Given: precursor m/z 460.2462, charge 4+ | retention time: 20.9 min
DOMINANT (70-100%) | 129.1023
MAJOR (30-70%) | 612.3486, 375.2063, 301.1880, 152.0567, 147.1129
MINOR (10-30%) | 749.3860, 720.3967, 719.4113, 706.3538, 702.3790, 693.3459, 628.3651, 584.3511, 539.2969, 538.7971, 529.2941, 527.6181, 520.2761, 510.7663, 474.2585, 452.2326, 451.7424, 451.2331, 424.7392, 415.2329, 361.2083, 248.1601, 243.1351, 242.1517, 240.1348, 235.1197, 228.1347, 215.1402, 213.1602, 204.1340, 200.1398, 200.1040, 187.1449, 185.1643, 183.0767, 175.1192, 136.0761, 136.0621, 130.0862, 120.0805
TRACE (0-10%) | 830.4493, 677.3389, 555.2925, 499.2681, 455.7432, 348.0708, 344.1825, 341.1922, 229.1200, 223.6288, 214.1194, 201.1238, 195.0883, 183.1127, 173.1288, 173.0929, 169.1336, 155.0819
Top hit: DKPHLNIGTIGHVDHGK
Reliability: highly likely
Also possible: -
Modifications: none
Formula: C80H128N26O24
Calculated mass: 1836.9595 Da
Precursor mass error: -2.1 ppm
Matched intensity: 28%
Bonds covered: 6 of 16
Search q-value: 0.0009
Neutral mass: 1836.956 Da
Peak labels:
mz,ion
147.1129,y1
204.1340,y2
341.1922,y3
555.2925,y5
510.7663,y10^2
375.2063,y14^4
749.3860,b14^2
129.1023,y1-H2O
130.0862,y1-NH3
344.1825,b6-H2O^2
455.7432,precursor-H2O^4

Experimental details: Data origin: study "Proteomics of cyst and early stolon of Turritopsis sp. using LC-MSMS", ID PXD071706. Proteomic comparison of mechanical injury-induced cysts and early stolons of the immortal jellyfish Turritopsis sp., focusing on extracellular signal sensing and translation initiation. Three biological replicates of each stage were analysed label-free. The sample: organism: Turritopsis sp; material: early stolon; treatment: mechanical injury. The protein sample was treated with trypsin for digestion. Fragment spectra were generated by HCD and measured on LTQ Orbitrap.